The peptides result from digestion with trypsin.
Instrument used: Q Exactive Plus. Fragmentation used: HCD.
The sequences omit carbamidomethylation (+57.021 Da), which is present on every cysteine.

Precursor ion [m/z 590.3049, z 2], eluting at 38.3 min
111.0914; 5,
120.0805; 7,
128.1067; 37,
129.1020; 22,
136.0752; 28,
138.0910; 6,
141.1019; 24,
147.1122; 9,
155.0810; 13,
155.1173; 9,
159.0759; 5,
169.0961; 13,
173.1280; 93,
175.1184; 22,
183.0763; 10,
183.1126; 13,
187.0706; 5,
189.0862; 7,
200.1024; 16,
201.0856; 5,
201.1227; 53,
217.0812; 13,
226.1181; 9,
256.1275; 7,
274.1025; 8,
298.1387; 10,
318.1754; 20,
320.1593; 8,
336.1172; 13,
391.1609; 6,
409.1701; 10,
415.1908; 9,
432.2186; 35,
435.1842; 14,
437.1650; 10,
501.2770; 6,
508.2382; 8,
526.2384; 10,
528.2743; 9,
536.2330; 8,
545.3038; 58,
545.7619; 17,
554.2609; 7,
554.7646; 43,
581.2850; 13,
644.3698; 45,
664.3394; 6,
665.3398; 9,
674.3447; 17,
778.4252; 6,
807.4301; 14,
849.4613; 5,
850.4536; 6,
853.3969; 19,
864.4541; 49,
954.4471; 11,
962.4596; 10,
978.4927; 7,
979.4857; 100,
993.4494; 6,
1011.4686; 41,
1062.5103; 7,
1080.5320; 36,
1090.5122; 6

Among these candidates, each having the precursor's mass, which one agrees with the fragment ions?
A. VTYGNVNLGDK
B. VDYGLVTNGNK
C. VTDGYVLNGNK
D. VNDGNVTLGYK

Option C. Ion matches (b and y): 4 for A, 5 for B, 11 for C and 2 for D.

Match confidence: very high
Peak labels: 129.1020 (y(1)-H2O), 136.0752 (Y immonium), 147.1122 (y(1)), 173.1280 (a(2)), 183.1126 (b(2)-H2O), 189.0862 (TD-CO internal), 201.1227 (b(2)), 217.0812 (TD internal), 274.1025 (TDG internal), 298.1387 (b(3)-H2O), 318.1754 (y(3)), 320.1593 (GYV internal), 336.1172 (DGY internal), 415.1908 (y(4)-NH3), 432.2186 (y(4)), 435.1842 (DGYV internal), 437.1650 (TDGY internal), 508.2382 (a(5)), 528.2743 (y(5)-NH3), 536.2330 (b(5)), 545.3038 (y(5)), 644.3698 (y(6)), 807.4301 (y(7)), 864.4541 (y(8)), 962.4596 (y(9)-NH3), 979.4857 (y(9)), 1062.5103 (y(10)-H2O), 1080.5320 (y(10))